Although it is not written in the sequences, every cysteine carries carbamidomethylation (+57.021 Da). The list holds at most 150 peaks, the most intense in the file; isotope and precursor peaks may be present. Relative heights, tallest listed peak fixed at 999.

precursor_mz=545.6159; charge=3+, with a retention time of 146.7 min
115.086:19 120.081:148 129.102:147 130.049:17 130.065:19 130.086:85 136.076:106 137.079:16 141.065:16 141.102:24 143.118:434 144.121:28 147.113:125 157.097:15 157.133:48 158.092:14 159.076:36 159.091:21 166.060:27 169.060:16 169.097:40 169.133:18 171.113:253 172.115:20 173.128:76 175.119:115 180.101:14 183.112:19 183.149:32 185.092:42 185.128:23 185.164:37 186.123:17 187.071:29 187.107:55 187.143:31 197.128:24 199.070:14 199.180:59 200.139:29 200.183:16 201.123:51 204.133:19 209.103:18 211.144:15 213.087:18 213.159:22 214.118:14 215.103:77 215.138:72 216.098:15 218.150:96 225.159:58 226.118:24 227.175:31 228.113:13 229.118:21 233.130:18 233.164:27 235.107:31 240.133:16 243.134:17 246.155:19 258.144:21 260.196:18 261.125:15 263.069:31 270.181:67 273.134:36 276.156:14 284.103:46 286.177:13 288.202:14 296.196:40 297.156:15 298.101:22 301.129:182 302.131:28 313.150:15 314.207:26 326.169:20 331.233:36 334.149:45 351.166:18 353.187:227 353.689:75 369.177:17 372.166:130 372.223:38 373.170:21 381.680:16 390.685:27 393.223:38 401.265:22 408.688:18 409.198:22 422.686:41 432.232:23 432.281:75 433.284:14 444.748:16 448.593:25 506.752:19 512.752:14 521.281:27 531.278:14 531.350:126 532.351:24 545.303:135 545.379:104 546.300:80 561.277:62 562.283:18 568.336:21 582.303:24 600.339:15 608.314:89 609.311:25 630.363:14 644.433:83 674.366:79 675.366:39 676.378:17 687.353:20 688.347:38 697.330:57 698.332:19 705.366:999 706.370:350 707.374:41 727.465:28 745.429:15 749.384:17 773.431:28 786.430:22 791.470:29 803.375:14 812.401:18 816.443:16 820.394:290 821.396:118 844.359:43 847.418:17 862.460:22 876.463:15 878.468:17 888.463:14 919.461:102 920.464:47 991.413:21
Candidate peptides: {"YHAPLDM(+15.99)M(+15.99)LVTLAK": "99%"}
Mods: oxidation on M7 and oxidation on M8; Precursor error: +3.1 ppm; Share of listed intensity explained: 21%; Protein's organism: Danio rerio; Measured neutral mass: 1633.826 Da; Residues the ladder does not order: Y1-H2, P4-L5
Annotated peaks: 147.113 is y1, 218.150 is y2, 331.233 is y3, 432.281 is y4, 531.350 is y5, 644.433 is y6, 791.470 is y7, 301.129 is b2, 372.166 is b3, 582.303 is b5, 697.330 is b6, 844.359 is b7, 422.686 is b7(2+), 129.102 is y1-H2O, 130.086 is y1-NH3, 200.139 is y2-H2O, 201.123 is y2-NH3, 314.207 is y3-NH3, 273.134 is a2, 286.177 is internal-TLA, 326.169 is internal-PLD, 136.076 is imm Y, 137.079 is imm Y M+1, 302.131 is b2 M+1, 373.170 is b3 M+1, 433.284 is y4 M+1, 532.351 is y5 M+1, 698.332 is b6 M+1

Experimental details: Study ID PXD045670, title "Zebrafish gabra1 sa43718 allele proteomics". organism=Danio rerio. Proteomics of whole brain homogenates from zebrafish larvae carrying the gabra1 sa43718 nonsense allele compared with wildtype siblings. Pools of nine brains per genotype with two biological replicates were analysed to find proteins with abnormal expression after loss of gabra1 function. Experimental condition: material: whole brain homogenate. Proteins were proteolysed with trypsin. The instrument used was Q Exactive.